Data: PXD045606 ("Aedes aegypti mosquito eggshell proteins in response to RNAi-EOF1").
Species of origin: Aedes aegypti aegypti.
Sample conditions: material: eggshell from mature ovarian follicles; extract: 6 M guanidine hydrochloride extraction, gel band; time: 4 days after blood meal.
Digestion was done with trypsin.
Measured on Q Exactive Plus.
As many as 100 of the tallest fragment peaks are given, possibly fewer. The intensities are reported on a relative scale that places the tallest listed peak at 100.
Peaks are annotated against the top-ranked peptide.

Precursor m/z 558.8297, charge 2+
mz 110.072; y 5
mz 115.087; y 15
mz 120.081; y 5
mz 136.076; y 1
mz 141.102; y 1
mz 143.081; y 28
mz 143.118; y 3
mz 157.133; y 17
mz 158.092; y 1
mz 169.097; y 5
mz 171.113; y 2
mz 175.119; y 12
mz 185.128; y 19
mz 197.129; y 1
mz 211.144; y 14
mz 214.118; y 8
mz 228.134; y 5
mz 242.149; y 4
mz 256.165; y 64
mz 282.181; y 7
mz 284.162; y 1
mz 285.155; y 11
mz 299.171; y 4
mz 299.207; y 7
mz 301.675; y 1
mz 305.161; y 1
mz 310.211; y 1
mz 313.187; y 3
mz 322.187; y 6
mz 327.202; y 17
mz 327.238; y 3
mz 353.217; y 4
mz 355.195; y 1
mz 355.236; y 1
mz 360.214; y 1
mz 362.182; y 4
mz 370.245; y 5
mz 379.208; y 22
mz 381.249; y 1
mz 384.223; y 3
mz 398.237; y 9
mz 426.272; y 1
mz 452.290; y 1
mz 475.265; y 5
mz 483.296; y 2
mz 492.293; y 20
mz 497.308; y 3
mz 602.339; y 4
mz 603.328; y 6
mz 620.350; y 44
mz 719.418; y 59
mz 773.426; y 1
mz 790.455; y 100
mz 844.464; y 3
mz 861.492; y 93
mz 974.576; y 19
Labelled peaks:
  175.119 y1 +R
  322.187 y2 +F
  379.208 y3 +G
  492.293 y4 +L
  620.350 y5 +Q
  719.418 y6 +V
  360.214 y6^2
  790.455 y7 +A
  861.492 y8 +A
  974.576 y9 +L
  143.081 b2 +AA
  256.165 b3 +L
  327.202 b4 +A
  398.237 b5 +A
  497.308 b6 +V
  158.092 y1-NH3
  305.161 y2-NH3
  362.182 y3-NH3
  475.265 y4-NH3
  603.328 y5-NH3
  773.426 y7-NH3
  844.464 y8-NH3
  115.087 a2
  299.207 a4
  370.245 a5
  143.118 internal AV-CO
  157.133 internal AL-CO
  171.113 internal AV
  185.128 internal AL
  228.134 internal VQ
  242.149 internal QL
  299.171 internal AVQ
  355.236 internal LAAV
  120.081 immonium F
Match: AALAAVQLGFR (99%)
Molecular formula: C51H85N15O13 | Error: -0.3 ppm | Backbone bonds with an ion: 9 of 10 | From protein: AAEL007339-PA (AaeL_AAEL007339, A0A1S4FG59) | Protein positions: 124-134 | Protein's organism: Aedes aegypti | Neutral mass: 1115.645 Da | Order taken from the database: none